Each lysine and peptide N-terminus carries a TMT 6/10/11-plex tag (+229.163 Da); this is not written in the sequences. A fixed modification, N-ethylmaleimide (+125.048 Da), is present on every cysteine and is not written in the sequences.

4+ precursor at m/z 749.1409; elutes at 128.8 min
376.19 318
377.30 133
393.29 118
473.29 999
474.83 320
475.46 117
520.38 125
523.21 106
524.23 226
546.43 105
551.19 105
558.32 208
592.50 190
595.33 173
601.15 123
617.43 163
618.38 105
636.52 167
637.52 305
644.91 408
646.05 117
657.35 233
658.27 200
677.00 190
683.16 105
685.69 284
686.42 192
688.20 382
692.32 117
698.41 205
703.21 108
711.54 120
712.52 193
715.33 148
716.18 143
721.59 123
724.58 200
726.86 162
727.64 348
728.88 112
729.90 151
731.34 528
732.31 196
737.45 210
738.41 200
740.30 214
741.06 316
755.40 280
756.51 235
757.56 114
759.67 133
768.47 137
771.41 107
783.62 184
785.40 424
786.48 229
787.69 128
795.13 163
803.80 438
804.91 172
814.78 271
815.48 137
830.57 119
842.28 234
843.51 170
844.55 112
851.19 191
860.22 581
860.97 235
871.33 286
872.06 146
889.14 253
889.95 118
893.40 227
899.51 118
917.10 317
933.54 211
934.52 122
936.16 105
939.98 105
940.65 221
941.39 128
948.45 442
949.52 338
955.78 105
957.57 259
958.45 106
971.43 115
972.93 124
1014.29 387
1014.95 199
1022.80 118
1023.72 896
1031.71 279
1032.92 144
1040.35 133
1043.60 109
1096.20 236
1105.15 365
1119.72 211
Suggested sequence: EAQVQYPLQTFAIGMEDSPDLLAAR isolated at M+1 (probable)
Modified residues: only the fixed ones
Explained intensity: 18%
Backbone bonds with an ion: 8 of 24
Precursor neutral mass: 2992.534 Da (M+1 peak)
Ion assignments: 558.32 (b_3), 657.35 (b_4), 729.90 (y_14²⁺), 755.40 (y_7), 785.40 (b_5), 786.48 (b_5 isotope), 803.80 (y_15²⁺ or b_12²⁺), 860.22 (b_13²⁺), 948.45 (b_6), 949.52 (b_6 isotope), 957.57 (y_9), 958.45 (y_9 isotope), 1119.72 (b_18²⁺)

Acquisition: Organism: Mus musculus. The digesting enzyme was trypsin. These are CID spectra acquired on LTQ Orbitrap Velos. Expect fragment mass errors of up to 0.5 m/z.